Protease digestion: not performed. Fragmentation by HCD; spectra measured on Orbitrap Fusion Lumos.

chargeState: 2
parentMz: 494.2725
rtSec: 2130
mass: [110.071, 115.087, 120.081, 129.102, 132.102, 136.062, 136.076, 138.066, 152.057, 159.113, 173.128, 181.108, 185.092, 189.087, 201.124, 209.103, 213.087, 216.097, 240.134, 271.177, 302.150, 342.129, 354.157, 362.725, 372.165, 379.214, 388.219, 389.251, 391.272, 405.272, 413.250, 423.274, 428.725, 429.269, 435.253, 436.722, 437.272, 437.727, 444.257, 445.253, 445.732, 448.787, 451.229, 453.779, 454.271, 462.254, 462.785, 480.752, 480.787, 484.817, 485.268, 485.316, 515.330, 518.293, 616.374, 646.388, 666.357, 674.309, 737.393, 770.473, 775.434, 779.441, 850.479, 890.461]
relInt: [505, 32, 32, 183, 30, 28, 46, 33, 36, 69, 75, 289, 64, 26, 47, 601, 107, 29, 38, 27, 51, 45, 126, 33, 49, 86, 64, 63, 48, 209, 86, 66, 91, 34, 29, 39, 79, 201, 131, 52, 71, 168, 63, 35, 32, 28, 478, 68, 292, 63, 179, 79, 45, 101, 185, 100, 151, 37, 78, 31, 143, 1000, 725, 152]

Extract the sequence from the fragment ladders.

Neutral precursor mass: 986.530 Da, from m/z 494.2725 at charge 2+.

y ions, from the C-terminus, starting at water plus a proton (19.018):
y1 132.102: +113.084 = L/I
y(n) 515.330: +383.228 = a gap of unknown composition
y(n) 616.374: +101.044 = T
y(n) 779.441: +163.067 = Y
y(n) 850.479: +71.038 = A
How far from the last y ion to MH+? 137.06 = H

b series, read from the N-terminus, starting from a proton (1.007):
b2 209.103: +208.096 = perhaps A + H (order unknown)
b3 372.165: +163.062 = Y

That gives HAYT<383.228>L; these steps do not settle the rest. Mass does not tell L from I, so L stands for either.

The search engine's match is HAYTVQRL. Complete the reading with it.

Gap 383.228 -> VQR (383.228)
Peptide mass: 986.530 Da (calculated).

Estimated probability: 99%
Marked peaks: 132.102 = y1, 515.330 = y4, 616.374 = y5, 779.441 = y6, 850.479 = y7, 209.103 = b2, 372.165 = b3, 428.725 = b7 2+, 271.177 = y2-NH3, 354.157 = b3-H2O, 181.108 = a2, 485.268 = precursor-H2O 2+, 173.128 = int. TV-CO, 201.124 = int. TV, 110.071 = imm(H), 136.076 = imm(Y)